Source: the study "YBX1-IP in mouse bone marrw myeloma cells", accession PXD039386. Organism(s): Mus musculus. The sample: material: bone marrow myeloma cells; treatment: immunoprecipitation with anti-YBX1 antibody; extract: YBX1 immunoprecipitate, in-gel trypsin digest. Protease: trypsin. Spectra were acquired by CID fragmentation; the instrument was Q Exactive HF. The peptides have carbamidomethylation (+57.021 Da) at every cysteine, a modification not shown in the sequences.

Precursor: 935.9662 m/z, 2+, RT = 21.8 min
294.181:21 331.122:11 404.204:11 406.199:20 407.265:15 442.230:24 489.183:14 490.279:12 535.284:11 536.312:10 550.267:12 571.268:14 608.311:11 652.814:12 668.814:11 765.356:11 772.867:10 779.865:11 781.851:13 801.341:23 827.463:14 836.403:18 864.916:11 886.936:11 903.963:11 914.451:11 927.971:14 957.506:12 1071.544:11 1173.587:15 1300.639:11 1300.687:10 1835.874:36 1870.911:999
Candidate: AQLEEETNEKYEIFK [90%]
Chemical formula: C83H127N19O30
Monoisotopic mass: 1869.8996 Da
Precursor mass error: +9.7 ppm
Share of listed intensity explained: 78%
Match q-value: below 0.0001
Taxon: Mus musculus
Order taken from the database: A1-Q2, E6-E9, K10-Y11, F14-K15
Peak assignments:
- y2, 294.181
- y3, 407.265
- b4, 442.230
- y4, 536.312
- b5, 571.268
- y12(2+), 779.865
- y6, 827.463
- y13(2+), 836.403
- y10, 1300.639
- prec, 1870.911